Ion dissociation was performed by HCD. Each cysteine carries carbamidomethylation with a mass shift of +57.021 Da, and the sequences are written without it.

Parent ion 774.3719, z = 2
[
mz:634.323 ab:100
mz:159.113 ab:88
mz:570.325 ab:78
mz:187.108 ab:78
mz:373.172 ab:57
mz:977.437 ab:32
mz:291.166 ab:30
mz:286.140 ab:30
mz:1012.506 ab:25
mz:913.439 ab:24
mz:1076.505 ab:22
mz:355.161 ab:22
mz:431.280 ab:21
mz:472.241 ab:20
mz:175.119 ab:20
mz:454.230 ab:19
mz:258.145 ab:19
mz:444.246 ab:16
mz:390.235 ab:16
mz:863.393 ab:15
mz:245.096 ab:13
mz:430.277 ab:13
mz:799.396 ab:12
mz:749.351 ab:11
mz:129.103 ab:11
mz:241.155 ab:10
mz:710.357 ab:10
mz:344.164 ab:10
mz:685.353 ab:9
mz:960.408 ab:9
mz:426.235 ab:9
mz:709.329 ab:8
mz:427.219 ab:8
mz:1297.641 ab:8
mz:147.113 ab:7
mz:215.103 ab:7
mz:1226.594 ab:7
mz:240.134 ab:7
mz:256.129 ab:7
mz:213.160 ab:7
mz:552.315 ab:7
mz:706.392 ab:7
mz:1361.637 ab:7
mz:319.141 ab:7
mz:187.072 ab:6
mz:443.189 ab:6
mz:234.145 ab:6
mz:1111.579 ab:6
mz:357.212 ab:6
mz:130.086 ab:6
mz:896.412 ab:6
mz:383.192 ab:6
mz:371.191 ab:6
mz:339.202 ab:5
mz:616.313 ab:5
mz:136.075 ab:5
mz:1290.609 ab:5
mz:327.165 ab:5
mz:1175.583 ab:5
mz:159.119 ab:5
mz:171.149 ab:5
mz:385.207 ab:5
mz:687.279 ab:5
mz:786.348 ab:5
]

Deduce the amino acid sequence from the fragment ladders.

Precursor record: m/z 774.3719 | charge 2+ | neutral mass 1546.729 Da.

y fragments, read from the C-terminus, starting with one water and one proton (19.018):
y1 147.113: +128.095 = K
y2 234.145: +87.032 = S
y3 291.166: +57.021 = G
y4 390.235: +99.069 = V
y6 634.323: +244.088 = a gap, perhaps D + E, or M(+15.99) + P
y7 749.351: +115.028 = D
y8 863.393: +114.042 = N
y9 977.437: +114.044 = N
y10 1076.505: +99.068 = V
y11 1175.583: +99.078 = V
y12 1290.609: +115.026 = D
y13 1361.637: +71.028 = A
Mass difference, last y ion to MH+: 186.10 = a gap, perhaps S + V

Stepping through the b ions from the N-terminus, beginning from a proton (1.007):
b2 187.108: +186.101 = a gap, perhaps S + V
b3 258.145: +71.037 = A
b4 373.172: +115.027 = D
b5 472.241: +99.069 = V
b7 685.353: +213.112 = a gap, perhaps G + R, or N + V
b8 799.396: +114.043 = N

Sequence with mass gaps: {186.101}ADVVNND{244.088}VGSK.

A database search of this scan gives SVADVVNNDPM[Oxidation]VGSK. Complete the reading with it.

186.101 Da is SV, whose residues add up to 186.100.
244.088 Da is PM[Oxidation], whose residues add up to 244.088.
The peptide's calculated mass is 1546.730 Da.

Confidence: very strong
Fragment ions: 129.103: y1-H2O+, 130.086: y1-NH3+, 147.113: y1+, 159.113: a2+, 187.072: internal AD, 187.108: b2+, 215.103: internal DV, 234.145: y2+, 240.134: b3-H2O+, 245.096: internal PM[Oxidation], 258.145: b3+, 286.140: internal VAD, 291.166: y3+, 344.164: internal PM[Oxidation]V, 355.161: b4-H2O+, 373.172: b4+, 385.207: internal VADV, 390.235: y4+, 443.189: internal VNND, 444.246: a5+, 454.230: b5-H2O+, 472.241: b5+, 570.325: y6-CH4SO+, 616.313: y6-H2O+, 634.323: y6+, 685.353: b7+, 749.351: y7+, 799.396: b8+, 863.393: y8+, 896.412: b9-H2O+, 913.439: y9-CH4SO+, 960.408: y9-NH3+, 977.437: y9+, 1012.506: y10-CH4SO+, 1076.505: y10+, 1111.579: y11-CH4SO+, 1175.583: y11+, 1290.609: y12+, 1297.641: y13-CH4SO+, 1361.637: y13+